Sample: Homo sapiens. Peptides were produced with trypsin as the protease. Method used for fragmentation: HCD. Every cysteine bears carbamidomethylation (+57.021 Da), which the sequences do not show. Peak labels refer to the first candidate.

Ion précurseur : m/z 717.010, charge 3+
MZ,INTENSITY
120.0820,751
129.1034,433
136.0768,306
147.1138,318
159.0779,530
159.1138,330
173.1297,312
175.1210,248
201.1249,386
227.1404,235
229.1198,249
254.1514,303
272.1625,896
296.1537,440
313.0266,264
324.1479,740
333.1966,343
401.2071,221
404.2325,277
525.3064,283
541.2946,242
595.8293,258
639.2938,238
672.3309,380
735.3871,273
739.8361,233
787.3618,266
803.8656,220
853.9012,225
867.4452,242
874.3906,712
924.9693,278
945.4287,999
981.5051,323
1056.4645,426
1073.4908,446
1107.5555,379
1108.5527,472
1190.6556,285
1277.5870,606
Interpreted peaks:
147.11	y1
333.20	y2
404.23	y3
541.29	y4
672.33	y5
787.36	y6
874.39	y7
945.43	y8
1073.49	y9
1277.59	y11
639.29	y11++
803.87	y14++
159.08	b2
272.16	b3
129.10	y1-H2O
1056.46	y9-NH3
254.15	b3-H2O
525.31	b6-H2O
173.13	internal TV-CO
201.12	internal TV
229.12	internal VE
401.21	internal ATVE
120.08	imm(F)
Best match: TGLATVEAQ(deam)GFQASDMHAWK
Chance of being right: 98%
Elemental formula: C94H141N25O31S
Cleavages seen: 13 of 19
Species: Homo sapiens
Observed mass: 2148.008 Da
Order not shown by the fragments: T1-G2, A4-V6, E7-Q9, G10-F11